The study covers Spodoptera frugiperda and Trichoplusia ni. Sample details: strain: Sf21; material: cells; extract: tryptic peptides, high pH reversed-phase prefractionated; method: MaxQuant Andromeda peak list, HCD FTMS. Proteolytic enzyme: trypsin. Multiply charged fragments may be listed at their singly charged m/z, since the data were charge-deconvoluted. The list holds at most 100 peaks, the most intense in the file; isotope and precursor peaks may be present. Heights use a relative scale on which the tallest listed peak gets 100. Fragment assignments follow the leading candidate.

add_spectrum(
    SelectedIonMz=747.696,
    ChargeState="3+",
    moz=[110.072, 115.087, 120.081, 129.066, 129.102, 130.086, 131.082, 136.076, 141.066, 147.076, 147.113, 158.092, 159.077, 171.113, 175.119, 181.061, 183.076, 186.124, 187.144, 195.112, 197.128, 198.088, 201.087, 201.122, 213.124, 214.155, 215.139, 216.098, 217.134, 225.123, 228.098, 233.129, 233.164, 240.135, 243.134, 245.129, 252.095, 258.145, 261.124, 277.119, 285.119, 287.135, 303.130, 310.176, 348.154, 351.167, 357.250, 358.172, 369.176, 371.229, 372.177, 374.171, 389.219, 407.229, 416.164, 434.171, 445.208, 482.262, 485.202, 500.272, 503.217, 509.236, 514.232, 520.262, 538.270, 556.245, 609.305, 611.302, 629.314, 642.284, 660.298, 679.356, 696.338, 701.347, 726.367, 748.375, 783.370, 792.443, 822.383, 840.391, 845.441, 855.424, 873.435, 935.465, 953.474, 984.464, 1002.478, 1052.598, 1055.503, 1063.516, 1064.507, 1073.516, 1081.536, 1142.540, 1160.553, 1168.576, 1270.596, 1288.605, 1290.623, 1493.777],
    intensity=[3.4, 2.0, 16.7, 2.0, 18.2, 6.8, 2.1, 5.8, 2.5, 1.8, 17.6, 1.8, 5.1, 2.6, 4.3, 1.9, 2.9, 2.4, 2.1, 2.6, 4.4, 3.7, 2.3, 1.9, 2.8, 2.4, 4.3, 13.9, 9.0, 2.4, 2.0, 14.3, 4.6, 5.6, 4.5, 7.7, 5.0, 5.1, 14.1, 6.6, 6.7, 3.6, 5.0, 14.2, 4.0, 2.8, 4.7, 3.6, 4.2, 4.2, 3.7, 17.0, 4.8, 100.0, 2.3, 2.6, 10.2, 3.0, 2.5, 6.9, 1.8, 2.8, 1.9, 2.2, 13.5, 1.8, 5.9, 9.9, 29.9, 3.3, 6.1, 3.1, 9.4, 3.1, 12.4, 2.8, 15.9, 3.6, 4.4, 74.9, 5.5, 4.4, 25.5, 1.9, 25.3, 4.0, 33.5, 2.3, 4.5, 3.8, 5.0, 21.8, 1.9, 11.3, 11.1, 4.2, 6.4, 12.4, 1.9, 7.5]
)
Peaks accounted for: 147.11 y1 | 310.18 y2 | 407.23 y3 | 538.27 y4 | 609.31 y5 | 696.34 y6 | 783.37 y7 | 840.39 y8 | 953.47 y9 | 1081.54 y10 | 1168.58 y11 | 258.15 b2 | 371.23 b3 | 500.27 b4 | 629.31 b5 | 726.37 b6 | 873.44 b7 | 1002.48 b8 | 1073.52 b9 | 1160.55 b10 | 1288.61 b11 | 701.35 b12²⁺ | 129.10 y1-H2O | 130.09 y1-NH3 | 147.08 y2-NH3²⁺ | 389.22 y3-H2O | 520.26 y4-H2O | 261.12 y4-NH3²⁺ | 822.38 y8-H2O | 935.47 y9-H2O | 1063.52 y10-H2O | 1064.51 y10-NH3 | 240.14 b2-H2O | 482.26 b4-H2O | 611.30 b5-H2O | 855.42 b7-H2O | 984.46 b8-H2O | 1055.50 b9-H2O | 1142.54 b10-H2O | 1270.60 b11-H2O | 845.44 a7 | 131.08 AS-CO internal | 141.07 AS-H2O internal | 159.08 AS internal | 171.11 IG internal | 183.08 EA-H2O internal | 198.09 SQ-H2O internal | 201.09 EA internal | 215.14 EL-CO internal | 216.10 SQ internal | 217.13 PF-CO internal | 225.12 EL-H2O internal | 243.13 EL internal | 245.13 PF internal | 277.12 FE internal | 287.14 ASQ internal | 303.13 GSSA internal | 348.15 FEA internal | 372.18 ELE internal | 374.17 EPF internal | 445.21 PFEA internal | 503.22 EEPF internal | 660.30 PFEASQ internal | 120.08 imm F | 136.08 imm Y
Candidate peptides:
#1 KELEEPFEASQIGSSAMPYK, probability 99%
Elemental formula: C99H153N23O34S; Bonds covered: 18 of 19; Measured neutral mass: 2240.066 Da